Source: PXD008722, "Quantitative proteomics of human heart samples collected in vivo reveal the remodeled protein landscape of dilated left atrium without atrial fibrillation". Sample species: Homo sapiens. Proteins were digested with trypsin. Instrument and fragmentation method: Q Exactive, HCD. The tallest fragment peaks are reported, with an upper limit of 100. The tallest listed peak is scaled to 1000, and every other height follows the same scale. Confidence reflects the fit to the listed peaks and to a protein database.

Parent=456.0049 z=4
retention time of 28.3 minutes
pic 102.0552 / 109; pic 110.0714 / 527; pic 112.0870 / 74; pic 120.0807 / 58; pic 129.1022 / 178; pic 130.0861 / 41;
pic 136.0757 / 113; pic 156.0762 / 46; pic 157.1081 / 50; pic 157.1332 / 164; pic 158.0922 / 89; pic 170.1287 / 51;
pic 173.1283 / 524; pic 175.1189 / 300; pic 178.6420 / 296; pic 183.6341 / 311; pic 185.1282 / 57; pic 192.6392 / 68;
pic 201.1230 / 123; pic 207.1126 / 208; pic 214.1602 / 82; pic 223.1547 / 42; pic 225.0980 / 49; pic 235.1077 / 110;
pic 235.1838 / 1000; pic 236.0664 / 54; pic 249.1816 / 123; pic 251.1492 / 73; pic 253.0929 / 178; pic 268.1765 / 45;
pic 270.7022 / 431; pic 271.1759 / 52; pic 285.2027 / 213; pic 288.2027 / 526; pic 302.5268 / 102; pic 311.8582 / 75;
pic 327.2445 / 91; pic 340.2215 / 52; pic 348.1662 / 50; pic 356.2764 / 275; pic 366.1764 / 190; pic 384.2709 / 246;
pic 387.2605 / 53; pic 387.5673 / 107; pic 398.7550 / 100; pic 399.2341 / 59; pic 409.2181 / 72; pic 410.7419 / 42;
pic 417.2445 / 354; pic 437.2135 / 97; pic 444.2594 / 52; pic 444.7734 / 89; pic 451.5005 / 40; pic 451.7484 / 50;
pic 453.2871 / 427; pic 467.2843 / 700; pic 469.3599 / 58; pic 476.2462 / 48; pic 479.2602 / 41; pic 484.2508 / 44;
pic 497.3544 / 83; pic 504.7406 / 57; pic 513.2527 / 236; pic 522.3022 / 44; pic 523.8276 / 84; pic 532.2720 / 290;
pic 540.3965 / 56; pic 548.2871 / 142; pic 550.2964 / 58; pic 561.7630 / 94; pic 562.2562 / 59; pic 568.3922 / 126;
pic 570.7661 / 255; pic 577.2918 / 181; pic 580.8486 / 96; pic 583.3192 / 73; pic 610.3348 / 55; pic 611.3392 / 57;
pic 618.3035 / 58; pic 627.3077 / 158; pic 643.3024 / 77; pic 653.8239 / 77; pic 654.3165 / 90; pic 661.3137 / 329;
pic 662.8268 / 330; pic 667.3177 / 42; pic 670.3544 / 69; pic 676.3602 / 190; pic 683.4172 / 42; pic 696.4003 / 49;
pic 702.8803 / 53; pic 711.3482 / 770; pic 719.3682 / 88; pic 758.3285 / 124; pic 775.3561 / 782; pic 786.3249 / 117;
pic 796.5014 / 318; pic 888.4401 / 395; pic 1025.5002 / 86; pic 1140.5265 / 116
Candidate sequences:
1. RKVLAIDHLNEDQ[Deamidated]LR [0.99]
PTMs: deamidation on Q13; Error: +0.0 ppm; Explained intensity: 61%; Cleavages seen: 13 of 14; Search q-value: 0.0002; Organism: Homo sapiens
Interpreted peaks: imm E 102.06; imm H 110.07; imm R-NH3 112.09; y1-H2O 157.11; internal LA-CO 157.13; y1-NH3 158.09; y1 175.12; b3-H2O 2+ 183.63; internal LA 185.13; b3 2+ 192.64; internal HL-CO 223.15; internal DH-CO 225.10; b4 2+ 249.18; internal HL 251.15; internal DH 253.09; b2-NH3 268.18; y2-NH3 271.18; b2 285.20; y2 288.20; b8 3+ 311.86; a3 356.28; internal IDH 366.18; b3 384.27; b10 3+ 387.57; b7 2+ 398.76; y3-H2O 399.23; y3 417.24; internal AIDH 437.21; precursor-H2O 4+ 451.50; precursor-NH3 4+ 451.75; b8 2+ 467.28; a4 469.36; internal IDHL 479.26; b4 497.35; y8-NH3 2+ 504.74; y8 2+ 513.25; b9 2+ 523.83; y4 532.27; a5 540.40; y9-H2O 2+ 561.76; y9-NH3 2+ 562.26; b5 568.39; y9 2+ 570.77; b10 2+ 580.85; y10-H2O 2+ 618.30; y10 2+ 627.31; y5-H2O 643.30; y11-H2O 2+ 653.82; y11-NH3 2+ 654.32; y5 661.31; y11 2+ 662.83; b12 2+ 702.88; y12 2+ 719.37; y6-NH3 758.33; y6 775.36; b7 796.50; y7 888.44; y8 1025.50; y9 1140.53